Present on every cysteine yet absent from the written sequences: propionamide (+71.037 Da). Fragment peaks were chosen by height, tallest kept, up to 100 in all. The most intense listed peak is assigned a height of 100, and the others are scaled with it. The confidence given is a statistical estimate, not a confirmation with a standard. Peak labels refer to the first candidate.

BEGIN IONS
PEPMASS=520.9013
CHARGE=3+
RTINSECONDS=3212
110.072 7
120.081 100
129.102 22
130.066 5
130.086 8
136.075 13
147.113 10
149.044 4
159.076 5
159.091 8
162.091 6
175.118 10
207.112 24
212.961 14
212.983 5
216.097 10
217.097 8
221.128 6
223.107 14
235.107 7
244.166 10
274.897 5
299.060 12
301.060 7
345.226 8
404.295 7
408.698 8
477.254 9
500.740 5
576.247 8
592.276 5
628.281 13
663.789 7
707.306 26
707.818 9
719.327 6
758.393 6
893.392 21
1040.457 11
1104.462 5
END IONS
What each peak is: immonium F 120.081; y1-H2O 129.102; y1-NH3 130.086; y1 147.113; int(SA) 159.076; immonium W 159.091; a2 207.112; int(SQ) 216.097; b2-H2O 217.097; b2 235.107; y3 477.254; y8-NH3²⁺ 576.247; y4 592.276; y9²⁺ 628.281; y10²⁺ 663.789; y5 707.306; y6 893.392; y7 1040.457
Best match: FSASQFWDDCRK (secure)
Modified residues: only the fixed ones | Monoisotopic mass: 1559.6827 Da | Share of listed intensity explained: 64% | Backbone bonds with an ion: 8 of 11 | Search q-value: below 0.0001 | Protein match: long-chain-fatty-acid--CoA ligase (SLC27A2, F1MQP2) | Organism: Bos taurus | Order not shown by the fragments: F1-S2, S4-Q5, C10-R11

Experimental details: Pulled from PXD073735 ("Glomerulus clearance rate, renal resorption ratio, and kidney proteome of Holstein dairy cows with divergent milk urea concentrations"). Sample source (organism): Bos taurus. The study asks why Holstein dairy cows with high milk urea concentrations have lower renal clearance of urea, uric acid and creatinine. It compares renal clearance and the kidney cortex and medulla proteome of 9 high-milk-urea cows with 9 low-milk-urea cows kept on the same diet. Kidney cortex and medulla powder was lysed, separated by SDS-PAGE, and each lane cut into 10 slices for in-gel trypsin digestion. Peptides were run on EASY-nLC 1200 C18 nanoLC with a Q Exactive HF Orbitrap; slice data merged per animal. Sample details: strain: German Holstein; material: kidney cortex and medulla; medium: total mixed ration, 15% crude protein. The digest was prepared with trypsin. Data were collected on Q Exactive HF.